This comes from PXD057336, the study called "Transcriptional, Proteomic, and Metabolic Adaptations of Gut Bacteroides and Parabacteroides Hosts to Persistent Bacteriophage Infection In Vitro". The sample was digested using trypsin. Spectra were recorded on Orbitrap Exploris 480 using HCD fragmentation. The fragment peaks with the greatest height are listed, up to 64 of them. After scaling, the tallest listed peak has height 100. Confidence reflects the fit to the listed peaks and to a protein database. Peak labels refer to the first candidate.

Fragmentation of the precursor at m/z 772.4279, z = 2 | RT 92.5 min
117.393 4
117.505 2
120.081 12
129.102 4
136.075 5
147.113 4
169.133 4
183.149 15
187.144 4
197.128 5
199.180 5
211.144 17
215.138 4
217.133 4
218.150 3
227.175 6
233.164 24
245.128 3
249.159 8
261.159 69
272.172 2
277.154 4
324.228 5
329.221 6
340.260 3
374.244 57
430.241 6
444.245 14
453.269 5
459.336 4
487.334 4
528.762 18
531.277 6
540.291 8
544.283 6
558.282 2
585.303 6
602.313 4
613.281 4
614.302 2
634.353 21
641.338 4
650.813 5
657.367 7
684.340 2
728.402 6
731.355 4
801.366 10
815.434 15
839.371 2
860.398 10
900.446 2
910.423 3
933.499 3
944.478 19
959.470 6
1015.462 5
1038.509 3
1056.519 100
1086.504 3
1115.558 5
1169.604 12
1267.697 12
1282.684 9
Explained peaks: 430.241 is y4; 544.283 is y5 +N; 657.367 is y6 +L; 728.402 is y7 +A; 815.434 is y8 +S; 944.478 is y9 +E; 1267.697 is y12 +PII; 634.353 is y12++; 277.154 is b2 +YL; 249.159 is a2; 136.075 is Y immonium
Peptide: YLPIIESALNPSAR (confidence 98%)
Chemical formula: C70H114N18O21
Share of listed intensity explained: 17%
Bonds covered: 7 of 13
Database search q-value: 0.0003
Observed mass: 1542.841 Da
Stretches of unproven order: Y1-L2, P3-I5, P11-R14
Further peaks fit a co-eluting peptide: FLLLPVEEASPEAK/2 at m/z 771.92, with 147.113 is y1; 218.150 is y2; 261.159 is b2; 374.244 is b3; 444.245 is y4; 531.277 is y5; 602.313 is y6; 731.355 is y7; 860.398 is y8; 959.470 is y9; 1056.519 is y10; 1169.604 is y11; 1282.684 is y12